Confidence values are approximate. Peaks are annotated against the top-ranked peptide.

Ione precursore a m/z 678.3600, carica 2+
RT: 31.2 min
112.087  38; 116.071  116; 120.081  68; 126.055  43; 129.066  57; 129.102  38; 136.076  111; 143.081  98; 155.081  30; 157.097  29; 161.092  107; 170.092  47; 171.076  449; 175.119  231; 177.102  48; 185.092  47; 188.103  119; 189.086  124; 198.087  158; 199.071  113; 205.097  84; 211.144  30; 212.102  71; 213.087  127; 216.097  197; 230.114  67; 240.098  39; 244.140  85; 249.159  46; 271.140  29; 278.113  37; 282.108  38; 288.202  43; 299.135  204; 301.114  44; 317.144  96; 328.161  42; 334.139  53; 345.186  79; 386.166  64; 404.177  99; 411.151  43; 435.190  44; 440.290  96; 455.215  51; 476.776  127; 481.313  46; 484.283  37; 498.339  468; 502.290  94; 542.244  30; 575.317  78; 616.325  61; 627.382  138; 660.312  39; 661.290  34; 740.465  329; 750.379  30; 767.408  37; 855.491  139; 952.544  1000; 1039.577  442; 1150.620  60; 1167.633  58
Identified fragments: 112.087 is imm. R-NH3, 157.097 is int. SP-CO, 161.092 is a2, 171.076 is b2-H2O, 175.119 is y1, 185.092 is int. SP, 188.103 is int. QS-CO, 189.086 is b2, 198.087 is int. QS-H2O, 211.144 is int. PI, 212.102 is int. TQ-H2O, 213.087 is int. PD, 216.097 is int. QS, 230.114 is int. TQ, 288.202 is y2, 299.135 is b3-H2O, 317.144 is b3, 386.166 is b4-H2O, 404.177 is b4, 455.215 is int. PDLE, 476.776 is y8++, 481.313 is y4-NH3, 498.339 is y4, 575.317 is y10-H2O++, 627.382 is y5, 740.465 is y6, 855.491 is y7, 952.544 is y8, 1039.577 is y9, 1167.633 is y10
Top candidate: STQSPDLEPILR [very high]
PTMs: none
Calculated monoisotopic mass: 1354.7092 Da
Intensity explained: 73%
Order taken from the database: S1-T2, P9-I10

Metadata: The sample material stems from Homo sapiens. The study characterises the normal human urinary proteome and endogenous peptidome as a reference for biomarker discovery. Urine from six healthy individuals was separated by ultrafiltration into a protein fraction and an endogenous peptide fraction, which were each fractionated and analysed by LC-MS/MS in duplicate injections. Experimental condition: material: urine; clinical group: healthy; extract: protein fraction (ultrafiltration retentate, digested); fraction: fraction 3-5; method: LC-MS/MS, Q Exactive. The spectra were recorded with HCD fragmentation.